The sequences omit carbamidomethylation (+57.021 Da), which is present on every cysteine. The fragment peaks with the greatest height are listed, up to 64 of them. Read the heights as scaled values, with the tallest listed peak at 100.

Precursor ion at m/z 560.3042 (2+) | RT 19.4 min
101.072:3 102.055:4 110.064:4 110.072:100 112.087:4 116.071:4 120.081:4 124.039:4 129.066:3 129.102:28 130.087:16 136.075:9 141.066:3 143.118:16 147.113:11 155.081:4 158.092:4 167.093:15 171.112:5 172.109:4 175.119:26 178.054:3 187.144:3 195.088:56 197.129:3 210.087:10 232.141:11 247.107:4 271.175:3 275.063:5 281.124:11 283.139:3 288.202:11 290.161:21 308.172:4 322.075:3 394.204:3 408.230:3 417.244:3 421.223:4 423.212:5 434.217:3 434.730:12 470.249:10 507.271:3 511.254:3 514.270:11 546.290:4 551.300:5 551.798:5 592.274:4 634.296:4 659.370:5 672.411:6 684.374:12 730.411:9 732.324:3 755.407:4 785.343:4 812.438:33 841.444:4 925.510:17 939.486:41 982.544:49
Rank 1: HGLGAGLGGPGAR
Estimated probability: 99%
Molecular formula: C47H78N18O14
Calculated mass: 1118.5945 Da
Precursor error: -0.6 ppm
Bonds covered: 7 of 12
Protein match: DDB1- and CUL4-associated factor 10 (DCAF10, Q5QP82)
Position in protein: 110-122
Taxon: Homo sapiens
Precursor neutral mass: 1118.594 Da
Interpreted peaks:
101.072 3 int(GA-CO)
102.055 4 unassigned
110.064 4 unassigned
110.072 100 immonium H
112.087 4 immonium R-NH3
116.071 4 unassigned
120.081 4 unassigned
124.039 4 unassigned
129.066 3 int(GA)
129.102 28 unassigned
130.087 16 unassigned
136.075 9 unassigned
141.066 3 unassigned
143.118 16 int(GL-CO)
147.113 11 unassigned
155.081 4 int(GP)
158.092 4 y1-NH3
167.093 15 a2
171.112 5 int(GL)
172.109 4 unassigned
175.119 26 y1
178.054 3 unassigned
187.144 3 unassigned
195.088 56 b2
197.129 3 unassigned
210.087 10 unassigned
232.141 11 unassigned
247.107 4 unassigned
271.175 3 unassigned
275.063 5 unassigned
281.124 11 unassigned
283.139 3 int(GPGA)
288.202 11 unassigned
290.161 21 b3-H2O
308.172 4 b3
322.075 3 unassigned
394.204 3 unassigned
408.230 3 unassigned
417.244 3 unassigned
421.223 4 unassigned
423.212 5 unassigned
434.217 3 unassigned
434.730 12 unassigned
470.249 10 unassigned
507.271 3 unassigned
511.254 3 unassigned
514.270 11 y6
546.290 4 unassigned
551.300 5 precursor-H2O^2
551.798 5 precursor-NH3^2
592.274 4 unassigned
634.296 4 unassigned
659.370 5 unassigned
672.411 6 unassigned
684.374 12 y8
730.411 9 unassigned
732.324 3 unassigned
755.407 4 y9
785.343 4 unassigned
812.438 33 y10
841.444 4 unassigned
925.510 17 y11
939.486 41 unassigned
982.544 49 y12

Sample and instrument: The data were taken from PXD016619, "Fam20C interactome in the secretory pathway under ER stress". The sample was taken from Homo sapiens. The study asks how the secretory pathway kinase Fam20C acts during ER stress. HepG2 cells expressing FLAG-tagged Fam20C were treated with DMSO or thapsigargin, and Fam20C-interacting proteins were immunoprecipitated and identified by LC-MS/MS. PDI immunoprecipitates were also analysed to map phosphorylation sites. Enzymatic digestion was performed using trypsin. Precursors were fragmented using HCD; instrument: Q Exactive.